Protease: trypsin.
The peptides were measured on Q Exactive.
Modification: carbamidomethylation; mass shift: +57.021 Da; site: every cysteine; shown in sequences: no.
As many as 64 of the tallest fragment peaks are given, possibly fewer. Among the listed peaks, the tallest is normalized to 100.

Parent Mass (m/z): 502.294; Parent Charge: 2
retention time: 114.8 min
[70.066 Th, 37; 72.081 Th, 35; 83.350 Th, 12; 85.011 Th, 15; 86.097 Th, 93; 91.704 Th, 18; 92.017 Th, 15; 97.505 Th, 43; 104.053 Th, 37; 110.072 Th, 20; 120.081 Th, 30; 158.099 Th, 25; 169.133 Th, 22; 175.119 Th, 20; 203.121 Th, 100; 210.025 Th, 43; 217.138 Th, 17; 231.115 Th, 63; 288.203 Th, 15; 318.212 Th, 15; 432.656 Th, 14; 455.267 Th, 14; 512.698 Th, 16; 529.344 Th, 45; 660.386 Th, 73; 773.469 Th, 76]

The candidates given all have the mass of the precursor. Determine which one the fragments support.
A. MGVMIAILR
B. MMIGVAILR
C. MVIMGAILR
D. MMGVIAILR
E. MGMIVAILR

The peptide is MVIMGAILR (C).

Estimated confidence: 99%
Interpreted peaks:
175.119,y1
288.203,y2
529.344,y5
660.386,y6
773.469,y7
231.115,b2
203.121,a2
72.081,Imm-V
86.097,Imm-L/I
104.053,Imm-M